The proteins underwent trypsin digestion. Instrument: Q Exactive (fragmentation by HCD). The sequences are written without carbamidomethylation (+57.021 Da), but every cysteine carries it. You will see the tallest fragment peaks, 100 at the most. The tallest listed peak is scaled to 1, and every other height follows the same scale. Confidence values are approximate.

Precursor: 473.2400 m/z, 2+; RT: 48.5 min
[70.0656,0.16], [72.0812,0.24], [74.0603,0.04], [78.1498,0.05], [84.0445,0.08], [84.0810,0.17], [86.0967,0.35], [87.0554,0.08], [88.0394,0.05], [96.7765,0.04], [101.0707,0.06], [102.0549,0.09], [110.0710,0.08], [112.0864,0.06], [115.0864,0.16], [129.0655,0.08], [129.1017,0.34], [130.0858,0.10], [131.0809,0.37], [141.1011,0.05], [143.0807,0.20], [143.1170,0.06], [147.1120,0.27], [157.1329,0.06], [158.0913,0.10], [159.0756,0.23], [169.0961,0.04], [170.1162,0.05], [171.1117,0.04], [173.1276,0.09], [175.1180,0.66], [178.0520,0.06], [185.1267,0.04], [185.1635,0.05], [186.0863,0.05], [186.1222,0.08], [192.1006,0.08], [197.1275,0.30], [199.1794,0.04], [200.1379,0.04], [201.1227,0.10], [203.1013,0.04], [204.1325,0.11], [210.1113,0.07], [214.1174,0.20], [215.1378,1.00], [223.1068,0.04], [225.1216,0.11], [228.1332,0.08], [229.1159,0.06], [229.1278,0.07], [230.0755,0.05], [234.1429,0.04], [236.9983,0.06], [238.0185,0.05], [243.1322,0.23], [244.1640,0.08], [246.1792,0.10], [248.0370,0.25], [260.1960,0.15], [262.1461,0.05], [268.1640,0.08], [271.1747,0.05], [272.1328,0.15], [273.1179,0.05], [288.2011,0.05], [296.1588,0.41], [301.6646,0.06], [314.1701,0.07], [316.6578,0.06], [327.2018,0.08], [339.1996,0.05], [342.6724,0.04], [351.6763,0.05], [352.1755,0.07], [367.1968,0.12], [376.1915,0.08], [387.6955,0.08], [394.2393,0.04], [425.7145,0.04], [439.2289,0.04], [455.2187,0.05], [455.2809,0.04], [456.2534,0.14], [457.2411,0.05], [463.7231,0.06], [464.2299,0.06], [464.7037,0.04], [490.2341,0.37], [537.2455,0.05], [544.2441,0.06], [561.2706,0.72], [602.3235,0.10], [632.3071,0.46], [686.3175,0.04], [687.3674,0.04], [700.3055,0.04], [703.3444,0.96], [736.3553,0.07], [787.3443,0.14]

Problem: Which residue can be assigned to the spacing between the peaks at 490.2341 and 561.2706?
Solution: gap=71.0365; residue=alanine (A); residue mass=71.0371

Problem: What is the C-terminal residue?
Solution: R, arginine.

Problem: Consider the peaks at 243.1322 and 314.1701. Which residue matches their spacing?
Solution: Measured gap 71.0379 versus residue mass 71.0371: a match to alanine (A).

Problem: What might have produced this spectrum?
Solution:
#1 EIAAANNSR, 99%

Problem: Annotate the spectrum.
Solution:
84.04: imm(E-H2O)
86.10: imm(L/I)
87.06: imm(N)
102.05: a(1)
112.09: imm(R-NH3)
115.09: int. AA-CO
143.08: int. AA
157.13: int. IA-CO
158.09: y(1)-NH3
175.12: y(1)
185.13: int. IA
186.09: int. AN
214.12: int. AAA
215.14: a(2)
225.12: b(2)-H2O
243.13: b(2)
262.15: y(2)
272.13: y(5)-H2O++
296.16: b(3)-H2O
314.17: b(3)
316.66: y(6)++
327.20: int. IAAA
352.18: y(7)++
367.20: b(4)-H2O
376.19: y(3)
464.23: prec-H2O++
490.23: y(4)
544.24: y(5)-NH3
561.27: y(5)
632.31: y(6)
686.32: y(7)-NH3
703.34: y(7)

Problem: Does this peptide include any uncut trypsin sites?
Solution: The peptide contains none.

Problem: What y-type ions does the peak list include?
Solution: y1, y2, y3, y4, y5, y6 and y7.

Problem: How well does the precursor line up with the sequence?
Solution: Theoretical m/z = 473.2411, thus error = -2.2 ppm.

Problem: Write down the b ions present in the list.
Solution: b2 and b3.